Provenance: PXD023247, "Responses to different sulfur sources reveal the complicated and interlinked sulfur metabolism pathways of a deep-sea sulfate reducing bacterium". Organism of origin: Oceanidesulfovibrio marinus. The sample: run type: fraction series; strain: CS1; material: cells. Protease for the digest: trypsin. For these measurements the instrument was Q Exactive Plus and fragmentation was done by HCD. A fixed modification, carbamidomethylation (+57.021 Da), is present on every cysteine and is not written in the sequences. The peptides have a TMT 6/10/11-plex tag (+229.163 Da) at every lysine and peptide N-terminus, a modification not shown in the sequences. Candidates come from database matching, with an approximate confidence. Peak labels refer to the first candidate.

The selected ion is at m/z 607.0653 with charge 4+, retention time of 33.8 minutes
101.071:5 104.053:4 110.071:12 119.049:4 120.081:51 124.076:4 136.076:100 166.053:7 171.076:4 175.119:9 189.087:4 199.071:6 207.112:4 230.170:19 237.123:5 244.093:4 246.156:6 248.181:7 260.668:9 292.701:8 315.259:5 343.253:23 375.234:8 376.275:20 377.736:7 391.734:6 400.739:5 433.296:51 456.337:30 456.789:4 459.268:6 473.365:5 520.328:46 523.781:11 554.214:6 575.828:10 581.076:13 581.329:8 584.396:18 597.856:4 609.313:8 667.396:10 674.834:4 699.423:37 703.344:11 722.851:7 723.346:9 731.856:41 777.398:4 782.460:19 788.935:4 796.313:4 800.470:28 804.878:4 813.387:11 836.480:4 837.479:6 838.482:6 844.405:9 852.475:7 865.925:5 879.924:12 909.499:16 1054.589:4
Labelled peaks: 376.275: y1 +K | 433.296: y2 +G | 520.328: y3 +S | 260.668: y3 2+ | 667.396: y4 +F | 852.475: y7 +GGA | 909.499: y8 +G | 523.781: y9 2+ +H | 609.313: y11 2+ +GN | 674.834: y12 2+ +M | 703.344: y13 2+ +G | 731.856: y14 2+ +G | 813.387: y15 2+ +Y | 343.253: b1 +I | 456.337: b2 +I | 584.396: b3 +Q | 699.423: b4 +D | 800.470: b5 +T | 844.405: b15 2+ | 879.924: b16 2+ +A | 722.851: y14-H2O 2+ | 723.346: y14-NH3 2+ | 804.878: y15-NH3 2+ | 782.460: b5-H2O | 315.259: a1 | 244.093: int. QD | 101.071: Q immonium | 104.053: M immonium | 110.071: H immonium | 120.081: F immonium | 136.076: Y immonium | 230.170: intact tag
Possible identities:
1) IIQDTYGGMGNHGGGAFSGK, probability 99%
Modified residues: only the fixed ones | Monoisotopic mass: 2424.2262 Da | Error: +2.4 ppm | Backbone bonds with an ion: 17 of 19 | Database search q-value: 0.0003 | Protein match: S-adenosylmethionine synthase (metK, A0A6P1ZJX8) | Protein positions: 251-270 | Species: Oceanidesulfovibrio marinus